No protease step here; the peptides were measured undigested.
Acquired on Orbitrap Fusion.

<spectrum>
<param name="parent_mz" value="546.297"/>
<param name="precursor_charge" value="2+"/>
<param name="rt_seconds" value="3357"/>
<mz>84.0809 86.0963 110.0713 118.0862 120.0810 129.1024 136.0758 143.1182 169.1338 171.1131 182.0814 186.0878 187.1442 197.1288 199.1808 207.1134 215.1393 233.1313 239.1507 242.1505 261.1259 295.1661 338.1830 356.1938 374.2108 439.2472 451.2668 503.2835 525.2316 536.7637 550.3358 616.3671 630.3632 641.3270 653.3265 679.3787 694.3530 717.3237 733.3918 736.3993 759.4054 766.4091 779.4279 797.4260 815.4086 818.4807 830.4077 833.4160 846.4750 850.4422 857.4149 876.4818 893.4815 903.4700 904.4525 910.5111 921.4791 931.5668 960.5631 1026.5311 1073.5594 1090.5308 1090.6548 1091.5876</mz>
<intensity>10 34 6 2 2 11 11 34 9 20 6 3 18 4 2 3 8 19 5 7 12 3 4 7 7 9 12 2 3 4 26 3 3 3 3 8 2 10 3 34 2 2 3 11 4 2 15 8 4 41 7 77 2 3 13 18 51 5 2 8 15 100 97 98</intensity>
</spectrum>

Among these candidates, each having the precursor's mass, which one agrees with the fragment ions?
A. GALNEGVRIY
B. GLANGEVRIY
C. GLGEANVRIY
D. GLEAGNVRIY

B fits best. The b and y ion matches total 11 for A, 14 for B, 9 for C and 9 for D.

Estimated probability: 99%
Fragment assignments: immonium L/I 86.0963, immonium Y 136.0758, a2 143.1182, b2 171.1131, y1 182.0814, b3 242.1505, y2 295.1661, b4-H2O 338.1830, b4 356.1938, y3 451.2668, b6-NH3 525.2316, y4 550.3358, b7 641.3270, y5 679.3787, y6 736.3993, b8 797.4260, y7-NH3 833.4160, y7 850.4422, b9-NH3 893.4815, y8-H2O 903.4700, y8-NH3 904.4525, b9 910.5111, y8 921.4791, prec 1091.5876